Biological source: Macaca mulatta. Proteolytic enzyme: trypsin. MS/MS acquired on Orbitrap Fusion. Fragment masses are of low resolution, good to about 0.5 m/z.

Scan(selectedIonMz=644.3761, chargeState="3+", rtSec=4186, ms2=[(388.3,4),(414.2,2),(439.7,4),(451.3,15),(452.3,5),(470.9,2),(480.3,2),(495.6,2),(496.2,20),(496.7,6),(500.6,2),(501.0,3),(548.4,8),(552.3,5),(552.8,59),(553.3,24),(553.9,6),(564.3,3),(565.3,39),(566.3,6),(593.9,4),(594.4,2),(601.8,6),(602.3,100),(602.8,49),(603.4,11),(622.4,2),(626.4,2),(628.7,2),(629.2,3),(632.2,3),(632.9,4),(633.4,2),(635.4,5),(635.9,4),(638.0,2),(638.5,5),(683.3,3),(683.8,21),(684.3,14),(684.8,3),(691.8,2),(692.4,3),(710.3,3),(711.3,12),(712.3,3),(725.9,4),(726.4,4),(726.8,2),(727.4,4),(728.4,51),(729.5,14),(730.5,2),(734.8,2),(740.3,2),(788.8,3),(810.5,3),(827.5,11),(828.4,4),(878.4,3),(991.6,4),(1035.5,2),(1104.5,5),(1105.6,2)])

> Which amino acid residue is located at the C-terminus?
K, that is, lysine.

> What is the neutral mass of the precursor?
The neutral mass is 1930.106 Da, from (m/z − 1.00728) × 3.

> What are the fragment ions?
451.3 (y1); 452.3 (y1 isotope); 470.9 (y5^2+); 496.2 (b6^2+); 552.8 (b7^2+); 565.3 (y2); 566.3 (y2 isotope); 602.3 (b8^2+); 635.4 (b3); 683.8 (b9^2+); 711.3 (y3-NH3); 712.3 (y3-NH3 isotope); 728.4 (y3); 729.5 (y3 isotope); 810.5 (y4-NH3); 827.5 (y4); 828.4 (y4 isotope); 878.4 (b5); 991.6 (b6); 1104.5 (b7); 1105.6 (b7 isotope)

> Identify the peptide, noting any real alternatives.
1) [+304.2071]-TTQNELLVYNK[+304.2071] (0.99)

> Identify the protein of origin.
Semenogelin-2 (SEMG2, Q95196), residues 259 to 269; it is shared, with other genes numbering 1.